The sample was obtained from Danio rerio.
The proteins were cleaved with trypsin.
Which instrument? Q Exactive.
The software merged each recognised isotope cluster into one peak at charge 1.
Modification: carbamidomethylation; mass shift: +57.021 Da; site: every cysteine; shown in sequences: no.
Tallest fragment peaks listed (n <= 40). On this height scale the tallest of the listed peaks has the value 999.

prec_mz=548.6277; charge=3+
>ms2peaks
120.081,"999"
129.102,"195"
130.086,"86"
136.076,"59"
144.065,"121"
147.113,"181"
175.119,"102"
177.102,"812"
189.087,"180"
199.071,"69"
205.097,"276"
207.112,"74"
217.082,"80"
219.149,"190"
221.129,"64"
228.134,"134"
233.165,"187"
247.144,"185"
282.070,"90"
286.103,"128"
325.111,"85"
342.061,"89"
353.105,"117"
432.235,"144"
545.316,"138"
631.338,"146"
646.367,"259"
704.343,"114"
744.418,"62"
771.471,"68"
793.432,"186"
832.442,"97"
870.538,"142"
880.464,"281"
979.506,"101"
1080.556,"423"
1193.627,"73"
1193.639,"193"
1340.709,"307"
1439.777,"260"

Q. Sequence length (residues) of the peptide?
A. 14 amino acid residues.

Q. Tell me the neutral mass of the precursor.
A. Evaluating 3 × (m/z − 1.00728) gives 1642.861 Da.

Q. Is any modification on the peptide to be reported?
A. No, none to report.

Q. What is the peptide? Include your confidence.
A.
- GFVFITFKEEEAVK, high, 99%

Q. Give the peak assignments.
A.
ion	m/z
imm F	120.081
y_1-H2O	129.102
y_1-NH3	130.086
y_1	147.113
a_2	177.102
b_2	205.097
int. FV-CO	219.149
int. FV	247.144
y_6	704.343
y_7	832.442
y_8	979.506
y_9	1080.556
y_10	1193.639
y_11	1340.709
y_12	1439.777

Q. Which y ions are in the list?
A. y1, y6, y7, y8, y9, y10, y11 and y12.

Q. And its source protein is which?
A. Heterogeneous nuclear ribonucleoprotein A/B (hnrnpaba, Q6NYU8), residues 195 to 208.

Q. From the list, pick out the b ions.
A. b2.

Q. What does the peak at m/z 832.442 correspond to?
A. The ion observed at m/z 832.442 is y_7. It represents the last 7 residues (KEEEAVK), charge 1+.